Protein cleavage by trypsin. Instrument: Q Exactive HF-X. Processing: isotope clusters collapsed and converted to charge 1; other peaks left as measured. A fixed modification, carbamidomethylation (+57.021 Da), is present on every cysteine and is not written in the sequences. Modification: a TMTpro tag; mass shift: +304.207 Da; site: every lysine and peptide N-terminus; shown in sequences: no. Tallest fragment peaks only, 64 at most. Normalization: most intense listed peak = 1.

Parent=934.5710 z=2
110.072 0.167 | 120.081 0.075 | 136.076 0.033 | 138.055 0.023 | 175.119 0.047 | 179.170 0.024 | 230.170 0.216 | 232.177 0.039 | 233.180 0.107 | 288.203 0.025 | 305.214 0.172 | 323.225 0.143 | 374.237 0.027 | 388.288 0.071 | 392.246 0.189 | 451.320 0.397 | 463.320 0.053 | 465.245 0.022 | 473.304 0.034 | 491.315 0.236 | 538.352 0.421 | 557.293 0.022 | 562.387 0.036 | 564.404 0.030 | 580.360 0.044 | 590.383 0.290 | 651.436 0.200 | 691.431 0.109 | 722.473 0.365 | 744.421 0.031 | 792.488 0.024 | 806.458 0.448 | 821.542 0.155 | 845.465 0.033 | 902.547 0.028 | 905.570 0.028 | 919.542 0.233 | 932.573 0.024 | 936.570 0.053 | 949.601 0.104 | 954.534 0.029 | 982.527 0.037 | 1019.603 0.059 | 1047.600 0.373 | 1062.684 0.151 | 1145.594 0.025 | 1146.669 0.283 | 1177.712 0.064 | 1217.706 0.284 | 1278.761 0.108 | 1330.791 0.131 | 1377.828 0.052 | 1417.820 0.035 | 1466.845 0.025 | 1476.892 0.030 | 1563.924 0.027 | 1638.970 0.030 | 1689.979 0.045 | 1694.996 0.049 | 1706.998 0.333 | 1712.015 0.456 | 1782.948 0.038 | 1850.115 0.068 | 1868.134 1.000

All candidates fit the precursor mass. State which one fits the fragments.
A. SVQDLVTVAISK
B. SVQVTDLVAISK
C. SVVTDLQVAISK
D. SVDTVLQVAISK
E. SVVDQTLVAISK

SVVTDLQVAISK, option C.

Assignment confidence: 99%
Interpreted peaks:
ion	m/z
y1	451.320
y2	538.352
y3	651.436
y4	722.473
y5	821.542
y6	949.601
y7	1062.684
y8	1177.712
y9	1278.761
y10	1377.828
y11	1476.892
b1	392.246
b2	491.315
b3	590.383
b4	691.431
b5	806.458
b6	919.542
b7	1047.600
b8	1146.669
b9	1217.706
b10	1330.791
b11	1417.820
y6-NH3	932.573
y8-H2O++	580.360
b2-H2O	473.304
a2	463.320
a3	562.387
a7	1019.603
p	1868.134
tag ion	305.214